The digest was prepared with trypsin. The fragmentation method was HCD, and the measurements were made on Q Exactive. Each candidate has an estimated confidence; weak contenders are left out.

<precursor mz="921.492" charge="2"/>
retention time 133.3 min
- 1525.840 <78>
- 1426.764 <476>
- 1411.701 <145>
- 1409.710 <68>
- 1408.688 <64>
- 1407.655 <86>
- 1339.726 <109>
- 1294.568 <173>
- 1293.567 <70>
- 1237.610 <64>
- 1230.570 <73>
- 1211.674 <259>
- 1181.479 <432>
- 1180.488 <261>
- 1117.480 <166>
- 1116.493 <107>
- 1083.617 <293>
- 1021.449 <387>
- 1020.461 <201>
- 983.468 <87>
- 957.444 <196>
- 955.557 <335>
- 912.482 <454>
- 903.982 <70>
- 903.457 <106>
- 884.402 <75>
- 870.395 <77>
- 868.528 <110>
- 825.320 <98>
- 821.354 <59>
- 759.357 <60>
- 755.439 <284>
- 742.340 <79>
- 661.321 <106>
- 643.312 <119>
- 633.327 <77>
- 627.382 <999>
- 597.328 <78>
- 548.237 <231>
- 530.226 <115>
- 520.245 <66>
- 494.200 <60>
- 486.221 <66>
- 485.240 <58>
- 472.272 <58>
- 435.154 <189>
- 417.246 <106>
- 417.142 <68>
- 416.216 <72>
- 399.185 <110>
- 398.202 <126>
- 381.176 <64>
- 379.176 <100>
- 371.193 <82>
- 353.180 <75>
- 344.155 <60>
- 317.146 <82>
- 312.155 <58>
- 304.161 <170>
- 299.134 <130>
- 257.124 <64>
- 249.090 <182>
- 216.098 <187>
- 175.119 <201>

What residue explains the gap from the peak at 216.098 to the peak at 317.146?
Gap 101.048: threonine (T), residue mass 101.048.

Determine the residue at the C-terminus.
Arginine, R.

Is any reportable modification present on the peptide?
None to report.

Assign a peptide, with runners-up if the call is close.
QSTVSQQQSLQPLLER - high, 99%

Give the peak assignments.
175.12 is y1, 216.10 is b2, 257.12 is int QQ, 299.13 is b3-H2O, 304.16 is y2, 317.15 is b3, 344.16 is int SQQ, 398.20 is b4-H2O, 399.19 is b4-NH3, 416.22 is b4, 417.25 is y3, 485.24 is b5-H2O, 486.22 is b5-NH3, 627.38 is y5, 742.34 is b7-NH3, 755.44 is y6, 759.36 is b7, 868.53 is y7, 870.40 is b8-NH3, 912.48 is precursor-H2O²⁺, 955.56 is y8, 1083.62 is y9, 1211.67 is y10, 1339.73 is y11, 1426.76 is y12, 1525.84 is y13

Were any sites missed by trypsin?
None present.

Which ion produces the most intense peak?
What appears at m/z 627.382 is y5, namely the last 5 residues (PLLER), charge 1+.

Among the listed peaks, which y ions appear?
y1, y2, y3, y5, y6, y7, y8, y9, y10, y11, y12 and y13.